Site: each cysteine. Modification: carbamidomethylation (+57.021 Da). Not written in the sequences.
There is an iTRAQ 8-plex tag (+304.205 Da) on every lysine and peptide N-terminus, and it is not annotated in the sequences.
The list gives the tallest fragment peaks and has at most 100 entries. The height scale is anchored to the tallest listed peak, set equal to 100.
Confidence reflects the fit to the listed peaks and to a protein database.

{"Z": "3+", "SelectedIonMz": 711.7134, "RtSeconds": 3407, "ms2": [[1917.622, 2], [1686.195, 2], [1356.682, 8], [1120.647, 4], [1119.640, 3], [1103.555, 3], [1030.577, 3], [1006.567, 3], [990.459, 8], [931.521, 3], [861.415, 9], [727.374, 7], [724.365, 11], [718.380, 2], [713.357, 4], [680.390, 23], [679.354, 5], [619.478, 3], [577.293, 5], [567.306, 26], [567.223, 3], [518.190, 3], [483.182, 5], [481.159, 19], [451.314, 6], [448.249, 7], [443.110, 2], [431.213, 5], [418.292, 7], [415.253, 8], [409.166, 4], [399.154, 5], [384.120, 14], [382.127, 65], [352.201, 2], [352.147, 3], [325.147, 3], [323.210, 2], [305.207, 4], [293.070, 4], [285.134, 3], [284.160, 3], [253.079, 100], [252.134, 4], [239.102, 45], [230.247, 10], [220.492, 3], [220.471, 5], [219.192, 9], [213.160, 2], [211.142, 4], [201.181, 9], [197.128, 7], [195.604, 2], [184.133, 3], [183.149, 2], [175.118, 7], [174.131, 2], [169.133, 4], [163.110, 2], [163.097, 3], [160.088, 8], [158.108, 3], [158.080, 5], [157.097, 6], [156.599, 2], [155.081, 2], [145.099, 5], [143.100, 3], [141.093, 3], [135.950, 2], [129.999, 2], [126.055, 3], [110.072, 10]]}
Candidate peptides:
#1 FDLPPGVLEHFETATR (99%)
Elemental formula: C91[13C]7H149N24[15N]O28
Calculated mass: 2132.1209 Da
Mass error: -1.2 ppm
Bond coverage: 11 of 15
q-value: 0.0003
Order not shown by the fragments: F1-D2, P5-G6, T13-T15
Peak identities:
| m/z | ion |
|---|---|
| 175.118 | y1 |
| 448.249 | y4 |
| 577.293 | y5 |
| 724.365 | y6 |
| 861.415 | y7 |
| 431.213 | y7(2+) |
| 990.459 | y8 |
| 1103.555 | y9 |
| 1356.682 | y12 |
| 727.374 | y13(2+) |
| 567.306 | b2 |
| 680.390 | b3 |
| 931.521 | b6 |
| 1030.577 | b7 |
| 252.134 | internal PPG |
| 110.072 | imm H |

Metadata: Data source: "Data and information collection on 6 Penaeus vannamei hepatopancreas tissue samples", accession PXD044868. Organism: Penaeus vannamei. Sample details: material: hepatopancreas; treatment: white spot syndrome virus infection; time: 12 h post infection. Proteolysis: trypsin. Instrument for these spectra: Q Exactive HF.